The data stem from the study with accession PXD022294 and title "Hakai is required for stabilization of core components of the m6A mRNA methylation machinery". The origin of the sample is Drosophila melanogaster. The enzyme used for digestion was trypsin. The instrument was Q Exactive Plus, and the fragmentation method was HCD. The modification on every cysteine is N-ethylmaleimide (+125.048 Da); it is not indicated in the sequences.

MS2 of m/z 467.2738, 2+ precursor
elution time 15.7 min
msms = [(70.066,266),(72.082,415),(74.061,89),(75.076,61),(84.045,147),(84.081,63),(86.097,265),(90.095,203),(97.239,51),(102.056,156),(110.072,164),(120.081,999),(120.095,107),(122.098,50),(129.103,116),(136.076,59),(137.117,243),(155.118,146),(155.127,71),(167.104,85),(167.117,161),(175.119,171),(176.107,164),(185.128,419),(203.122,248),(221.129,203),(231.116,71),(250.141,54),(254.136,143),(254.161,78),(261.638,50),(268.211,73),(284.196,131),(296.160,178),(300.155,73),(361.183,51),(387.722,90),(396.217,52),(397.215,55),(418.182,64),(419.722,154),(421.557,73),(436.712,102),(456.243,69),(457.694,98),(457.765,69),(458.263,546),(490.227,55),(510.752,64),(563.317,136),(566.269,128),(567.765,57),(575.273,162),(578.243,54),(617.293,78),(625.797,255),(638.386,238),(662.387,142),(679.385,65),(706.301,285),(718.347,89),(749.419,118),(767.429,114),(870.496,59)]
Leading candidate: R[+10.0083]EPVAVSR[+10.0083], near certain
Theoretical neutral mass: 932.5307 Da; Bonds covered: 5 of 7
Fragment annotation: {"y1": 185.128, "y6": 638.386, "y7": 767.429, "b2": 296.160, "b5": 563.317, "b6": 662.387, "b7": 749.419, "y1-H2O": 167.117, "parent-H2O(2+)": 458.263, "imm(P)": 70.066, "imm(V)": 72.082, "imm(E-H2O)": 84.045, "imm(E)": 102.056}